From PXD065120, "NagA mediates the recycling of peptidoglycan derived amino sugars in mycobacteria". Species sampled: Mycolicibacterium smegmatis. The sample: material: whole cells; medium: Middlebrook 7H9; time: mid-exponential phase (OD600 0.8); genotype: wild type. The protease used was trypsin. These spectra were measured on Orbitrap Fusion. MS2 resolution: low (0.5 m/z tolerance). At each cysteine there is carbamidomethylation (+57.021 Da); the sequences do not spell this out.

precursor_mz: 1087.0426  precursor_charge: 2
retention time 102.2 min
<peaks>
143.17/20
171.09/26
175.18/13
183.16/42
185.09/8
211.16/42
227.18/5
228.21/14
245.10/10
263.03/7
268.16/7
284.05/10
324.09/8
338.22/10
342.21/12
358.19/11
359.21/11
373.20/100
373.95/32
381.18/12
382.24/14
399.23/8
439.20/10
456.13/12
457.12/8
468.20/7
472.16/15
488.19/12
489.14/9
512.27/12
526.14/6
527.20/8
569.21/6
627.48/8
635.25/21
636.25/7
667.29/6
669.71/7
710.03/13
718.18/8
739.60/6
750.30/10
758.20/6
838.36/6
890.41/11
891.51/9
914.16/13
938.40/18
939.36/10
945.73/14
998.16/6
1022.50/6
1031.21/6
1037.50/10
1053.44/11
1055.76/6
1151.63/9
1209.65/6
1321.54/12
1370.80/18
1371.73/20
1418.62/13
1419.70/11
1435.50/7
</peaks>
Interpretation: AVLPIM[Oxidation]NPGGGIVGMDFDPTR
Match confidence: high, 99%
Other possibilities: -
PTMs: oxidation on M6 | Chemical formula: C95H153N25O29S2 | Precursor mass error: -0.0 ppm | Share of listed intensity explained: 39% | Source protein: Enoyl-[acyl-carrier-protein] reductase [NADH] (inhA, P42829) | Location: 133-153 | Precursor neutral mass: 2172.071 Da
Assigned peaks:
<peaks>
143.17/20 a2+
171.09/26 b2+
175.18/13 y1+
183.16/42 n/a
185.09/8 n/a
211.16/42 n/a
227.18/5 n/a
228.21/14 n/a
245.10/10 n/a
263.03/7 n/a
268.16/7 n/a
284.05/10 b3+
324.09/8 n/a
338.22/10 n/a
342.21/12 n/a
358.19/11 n/a
359.21/11 n/a
373.20/100 y3+
373.95/32 n/a
381.18/12 b4+
382.24/14 n/a
399.23/8 n/a
439.20/10 n/a
456.13/12 n/a
457.12/8 n/a
468.20/7 n/a
472.16/15 n/a
488.19/12 y4+
489.14/9 n/a
512.27/12 n/a
526.14/6 n/a
527.20/8 n/a
569.21/6 n/a
627.48/8 n/a
635.25/21 y5+
636.25/7 y5+ M+1
667.29/6 n/a
669.71/7 n/a
710.03/13 y14++
718.18/8 n/a
739.60/6 n/a
750.30/10 y6+
758.20/6 n/a
838.36/6 n/a
890.41/11 n/a
891.51/9 n/a
914.16/13 n/a
938.40/18 y8+
939.36/10 y8+ M+1
945.73/14 y18++
998.16/6 n/a
1022.50/6 n/a
1031.21/6 n/a
1037.50/10 y9+
1053.44/11 n/a
1055.76/6 n/a
1151.63/9 n/a
1209.65/6 n/a
1321.54/12 y13+
1370.80/18 n/a
1371.73/20 n/a
1418.62/13 y14+
1419.70/11 y14+ M+1
1435.50/7 n/a
</peaks>